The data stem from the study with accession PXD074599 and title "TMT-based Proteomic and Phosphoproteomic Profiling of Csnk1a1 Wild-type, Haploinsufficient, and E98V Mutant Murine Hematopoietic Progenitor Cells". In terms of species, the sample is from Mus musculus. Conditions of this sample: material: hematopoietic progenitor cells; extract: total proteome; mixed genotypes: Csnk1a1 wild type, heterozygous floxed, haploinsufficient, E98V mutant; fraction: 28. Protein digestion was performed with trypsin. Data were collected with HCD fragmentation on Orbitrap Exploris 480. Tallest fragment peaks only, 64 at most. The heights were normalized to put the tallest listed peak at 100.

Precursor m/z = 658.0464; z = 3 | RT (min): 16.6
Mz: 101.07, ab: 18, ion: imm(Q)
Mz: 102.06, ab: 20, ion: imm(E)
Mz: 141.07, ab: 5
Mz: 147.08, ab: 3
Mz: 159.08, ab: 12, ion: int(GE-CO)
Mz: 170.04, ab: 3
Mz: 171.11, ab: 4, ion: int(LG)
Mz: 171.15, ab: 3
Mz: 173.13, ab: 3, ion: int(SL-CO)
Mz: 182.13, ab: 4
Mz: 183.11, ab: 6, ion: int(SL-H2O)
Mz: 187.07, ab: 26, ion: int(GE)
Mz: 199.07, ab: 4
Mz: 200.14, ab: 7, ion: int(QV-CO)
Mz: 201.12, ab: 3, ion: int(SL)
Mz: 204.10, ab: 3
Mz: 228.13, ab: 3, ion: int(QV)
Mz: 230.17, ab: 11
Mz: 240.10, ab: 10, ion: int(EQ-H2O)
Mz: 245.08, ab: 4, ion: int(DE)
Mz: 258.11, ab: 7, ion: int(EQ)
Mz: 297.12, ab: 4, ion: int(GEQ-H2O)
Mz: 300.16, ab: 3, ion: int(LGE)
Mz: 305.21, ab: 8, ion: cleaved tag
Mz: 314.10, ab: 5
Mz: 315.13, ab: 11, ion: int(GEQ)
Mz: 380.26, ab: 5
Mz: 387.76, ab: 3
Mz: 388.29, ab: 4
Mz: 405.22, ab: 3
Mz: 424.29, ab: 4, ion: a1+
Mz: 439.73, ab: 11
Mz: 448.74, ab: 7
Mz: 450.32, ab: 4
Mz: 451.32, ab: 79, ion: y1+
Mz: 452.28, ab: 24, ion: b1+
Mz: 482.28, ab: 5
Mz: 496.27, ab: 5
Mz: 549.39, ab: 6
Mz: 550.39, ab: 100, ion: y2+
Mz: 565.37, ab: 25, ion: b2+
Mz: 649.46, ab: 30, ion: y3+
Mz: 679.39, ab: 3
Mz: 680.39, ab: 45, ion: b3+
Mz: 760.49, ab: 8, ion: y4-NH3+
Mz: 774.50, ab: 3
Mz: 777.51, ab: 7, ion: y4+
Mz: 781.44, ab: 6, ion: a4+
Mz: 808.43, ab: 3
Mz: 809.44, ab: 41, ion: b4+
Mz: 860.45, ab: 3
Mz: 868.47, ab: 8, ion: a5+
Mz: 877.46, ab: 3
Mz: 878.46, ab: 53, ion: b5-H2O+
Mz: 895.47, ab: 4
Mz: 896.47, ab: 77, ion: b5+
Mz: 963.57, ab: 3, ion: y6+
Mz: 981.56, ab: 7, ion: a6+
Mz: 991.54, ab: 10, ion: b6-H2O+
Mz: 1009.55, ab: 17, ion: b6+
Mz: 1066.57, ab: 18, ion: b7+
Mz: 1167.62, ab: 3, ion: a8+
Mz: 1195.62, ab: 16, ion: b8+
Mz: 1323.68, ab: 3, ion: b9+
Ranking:
1. (tmtpro)-FLDESLGEQVVK(tmtpro) (99%)
Modified residues: a TMTpro tag on the N-terminus and a TMTpro tag on K12
Monoisotopic mass: 1971.1174 Da
Bonds covered: 11 of 11
Protein: Small subunit processome component 20 homolog (Utp20, Q5XG71)
Protein positions: 2544-2555